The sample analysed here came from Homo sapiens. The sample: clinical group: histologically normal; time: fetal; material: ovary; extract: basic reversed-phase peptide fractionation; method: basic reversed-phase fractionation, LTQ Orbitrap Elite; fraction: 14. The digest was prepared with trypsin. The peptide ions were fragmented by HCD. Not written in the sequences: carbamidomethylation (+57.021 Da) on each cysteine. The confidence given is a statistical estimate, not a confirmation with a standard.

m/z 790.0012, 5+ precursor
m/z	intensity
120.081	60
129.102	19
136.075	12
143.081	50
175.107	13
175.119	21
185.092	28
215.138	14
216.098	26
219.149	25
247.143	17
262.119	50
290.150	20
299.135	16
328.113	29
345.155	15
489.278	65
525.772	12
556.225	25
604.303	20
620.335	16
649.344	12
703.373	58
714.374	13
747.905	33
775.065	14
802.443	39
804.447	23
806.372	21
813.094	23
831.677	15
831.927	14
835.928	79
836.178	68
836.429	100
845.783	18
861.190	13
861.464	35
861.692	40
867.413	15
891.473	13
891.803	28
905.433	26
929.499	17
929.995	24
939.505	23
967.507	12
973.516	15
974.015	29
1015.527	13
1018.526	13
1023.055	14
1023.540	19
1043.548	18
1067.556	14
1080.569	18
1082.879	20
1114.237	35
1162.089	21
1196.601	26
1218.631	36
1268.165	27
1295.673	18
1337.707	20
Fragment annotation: {"y1": 175.119, "y4": 489.278, "y5": 604.303, "y6": 703.373, "y7": 802.443, "y8": 939.505, "y9": 1067.556, "y10": 1196.601, "y11": 1295.673, "y13(2+)": 747.905, "y14(2+)": 804.447, "y15(2+)": 861.464, "y16(2+)": 929.995, "y16(3+)": 620.335, "y17(2+)": 973.516, "y17(3+)": 649.344, "y18(2+)": 1023.055, "y19(2+)": 1080.569, "y20(2+)": 1162.089, "y20(3+)": 775.065, "y21(2+)": 1218.631, "y22(2+)": 1268.165, "y22(3+)": 845.783, "y23(3+)": 891.473, "y25(3+)": 967.507, "y27(3+)": 1043.548, "y29(3+)": 1114.237, "b1": 143.081, "b2": 290.150, "y9-NH3(2+)": 525.772, "int NT": 216.098, "int FN": 262.119, "int PDD": 328.113, "int PDDLD": 556.225, "immonium F": 120.081, "immonium Y": 136.075, "y23(3+) 13C": 891.803, "y17(2+) 13C": 974.015}
ID: [Carbamyl]-VFNTTPDDLDLHVIYDVSHNIAKVEQHVVDGKER
Match probability: 99%
Mods: carbamylation on the N-terminus
Elemental formula: C173H269N49O57
Theoretical neutral mass: 3944.9657 Da
Mass error: +1.0 ppm
Intensity explained: 60%
Species: Homo sapiens
Residues whose order the peaks leave open: N3-T5, P6-D7, D8-L9, D10-L11, A22-K23, G31-E33